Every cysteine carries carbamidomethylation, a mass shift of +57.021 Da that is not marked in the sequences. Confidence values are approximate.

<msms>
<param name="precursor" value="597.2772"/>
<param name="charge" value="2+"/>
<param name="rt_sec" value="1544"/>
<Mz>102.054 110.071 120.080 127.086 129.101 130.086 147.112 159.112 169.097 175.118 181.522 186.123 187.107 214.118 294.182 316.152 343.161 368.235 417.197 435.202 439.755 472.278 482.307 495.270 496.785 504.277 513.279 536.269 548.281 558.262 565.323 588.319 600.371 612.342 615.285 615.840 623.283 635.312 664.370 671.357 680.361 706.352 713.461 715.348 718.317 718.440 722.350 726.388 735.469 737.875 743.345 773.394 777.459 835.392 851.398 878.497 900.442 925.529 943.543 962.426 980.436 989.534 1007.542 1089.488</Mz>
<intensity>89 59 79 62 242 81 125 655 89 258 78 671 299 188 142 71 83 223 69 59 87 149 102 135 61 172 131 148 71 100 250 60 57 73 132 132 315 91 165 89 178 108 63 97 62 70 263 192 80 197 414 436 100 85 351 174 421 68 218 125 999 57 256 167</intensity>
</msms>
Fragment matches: E immonium (102.054) | y_1 (175.118) | a_2 (186.123) | b_2 (214.118) | internal EVS (316.152) | b_3 (343.161) | internal EVST (417.197) | y_3 (435.202) | y_5 (623.283) | y_6 (722.350) | y_7 (851.398) | y_8-H2O (962.426) | y_8 (980.436)
Likeliest peptide: NVEEVSTMER, probability 0.99
Precursor error: +0.4 ppm
Explained intensity: 31%
Bond coverage: 6 of 9
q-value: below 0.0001
Protein: Thioredoxin domain-containing protein (TGME49_201800, A0A125YM53)
Protein positions: 115-124
Observed mass: 1192.540 Da
Order taken from the database: N1-V2, S6-T7, M8-E9

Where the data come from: Sample source (organism): Toxoplasma gondii ME49. Sample conditions: strain: ME49; extract: in-gel tryptic digest. The proteins underwent trypsin digestion. Data acquired on Orbitrap Eclipse.